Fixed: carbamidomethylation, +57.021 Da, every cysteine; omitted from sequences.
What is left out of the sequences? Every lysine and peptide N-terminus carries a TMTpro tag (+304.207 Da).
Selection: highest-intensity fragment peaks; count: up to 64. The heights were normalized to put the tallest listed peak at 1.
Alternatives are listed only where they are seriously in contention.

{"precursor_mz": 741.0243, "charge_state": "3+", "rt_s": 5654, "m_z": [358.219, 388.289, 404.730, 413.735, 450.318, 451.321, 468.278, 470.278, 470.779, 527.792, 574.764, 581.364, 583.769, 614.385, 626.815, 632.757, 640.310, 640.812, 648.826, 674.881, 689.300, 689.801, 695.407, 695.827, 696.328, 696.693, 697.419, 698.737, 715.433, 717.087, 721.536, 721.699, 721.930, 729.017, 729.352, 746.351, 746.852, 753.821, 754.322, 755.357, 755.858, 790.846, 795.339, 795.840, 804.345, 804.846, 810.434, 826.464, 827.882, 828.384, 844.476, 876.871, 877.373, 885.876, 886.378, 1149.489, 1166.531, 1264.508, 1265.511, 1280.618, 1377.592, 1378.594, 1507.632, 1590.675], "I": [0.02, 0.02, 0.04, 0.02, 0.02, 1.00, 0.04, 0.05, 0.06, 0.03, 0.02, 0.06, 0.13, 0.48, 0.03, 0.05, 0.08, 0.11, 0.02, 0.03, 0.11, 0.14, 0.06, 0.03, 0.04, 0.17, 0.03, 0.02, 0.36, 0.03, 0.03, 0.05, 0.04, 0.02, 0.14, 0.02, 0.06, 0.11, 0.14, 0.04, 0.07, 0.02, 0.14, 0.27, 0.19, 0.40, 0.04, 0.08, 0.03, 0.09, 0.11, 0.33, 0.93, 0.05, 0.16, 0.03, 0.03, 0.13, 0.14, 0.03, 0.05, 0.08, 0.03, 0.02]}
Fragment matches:
mz,ion
451.321,y1 +K
614.385,y2 +Y
715.433,y3 +T
358.219,y3++
844.476,y4 +E
468.278,b1 +Y
581.364,b2 +I
695.407,b3 +N
810.434,b4 +D
1149.489,b7 +GS[+79.9663]D
1264.508,b8 +D
1377.592,b9 +L
697.419,y3-H2O
826.464,y4-H2O
413.735,y4-H2O++
470.278,y5-H2O++
527.792,y6-H2O++
1166.531,b8-H3PO4
470.779,y5-H2O++ isotope
1265.511,b8 isotope
1378.594,b9 isotope
Peptide matches:
1) YINDGS[+79.9663]DDLETYK (high, 99%)
Modified residues: phosphorylation on S6 | Calculated mass: 2220.0485 Da | Error: +1.2 ppm | Matched intensity: 39% | Backbone bonds with an ion: 10 of 12 | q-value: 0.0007 | Species: Plasmodium falciparum | Observed mass: 2220.051 Da | Stretches of unproven order: G5-D7

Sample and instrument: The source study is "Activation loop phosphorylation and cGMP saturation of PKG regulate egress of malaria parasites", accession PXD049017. Taxonomy: Plasmodium falciparum 3D7. The sample: strain: 3D7; material: schizonts; treatment: compound 2 for 2 h then washout for 15 min; extract: phosphopeptides (SMOAC TiO2 and Fe-NTA), high pH reversed-phase fraction; tmt mix: PKG-GFP control, pkg T695A and pkg T695E lines (rapamycin treated), 3 biological x 2 technical replicates; fraction: 4. The sample was digested using trypsin. Fragment spectra were generated by CID and measured on Orbitrap Eclipse.